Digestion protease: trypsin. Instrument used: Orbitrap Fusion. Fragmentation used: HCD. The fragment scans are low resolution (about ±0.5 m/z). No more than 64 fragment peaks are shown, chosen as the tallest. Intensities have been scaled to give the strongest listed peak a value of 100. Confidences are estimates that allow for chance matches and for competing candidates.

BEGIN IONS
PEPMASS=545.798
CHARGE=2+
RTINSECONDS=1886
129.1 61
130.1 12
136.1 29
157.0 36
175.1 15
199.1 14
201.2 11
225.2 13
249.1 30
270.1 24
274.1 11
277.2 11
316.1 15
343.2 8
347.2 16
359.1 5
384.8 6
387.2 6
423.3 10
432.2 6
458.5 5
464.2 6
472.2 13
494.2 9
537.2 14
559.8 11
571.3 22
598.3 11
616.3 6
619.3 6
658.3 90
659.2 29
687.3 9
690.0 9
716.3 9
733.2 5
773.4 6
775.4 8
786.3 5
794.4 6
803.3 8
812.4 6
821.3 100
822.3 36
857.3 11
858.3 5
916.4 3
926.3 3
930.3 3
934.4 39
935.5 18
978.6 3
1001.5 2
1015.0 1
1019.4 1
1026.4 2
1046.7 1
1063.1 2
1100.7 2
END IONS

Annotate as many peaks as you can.
316.1 y3 +PEA; 472.2 y4 +R; 571.3 y5 +V; 658.3 y6 +S; 821.3 y7 +Y; 934.4 y8 +L; 157.0 b2 +GV; 270.1 b3 +L; 619.3 b6 +YSV; 775.4 b7 +R; 1001.5 b9 +PE; 277.2 y5-H2O 2+; 803.3 y7-H2O; 916.4 y8-H2O; 129.1 a2; 136.1 immonium Y; 659.2 y6 M+1; 822.3 y7 M+1; 935.5 y8 M+1

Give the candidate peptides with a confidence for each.
GVLYSVRPEA 99%

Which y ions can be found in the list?
y3, y4, y5, y6, y7 and y8.

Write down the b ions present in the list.
b2, b3, b6, b7 and b9.

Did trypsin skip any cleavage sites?
The peptide contains none.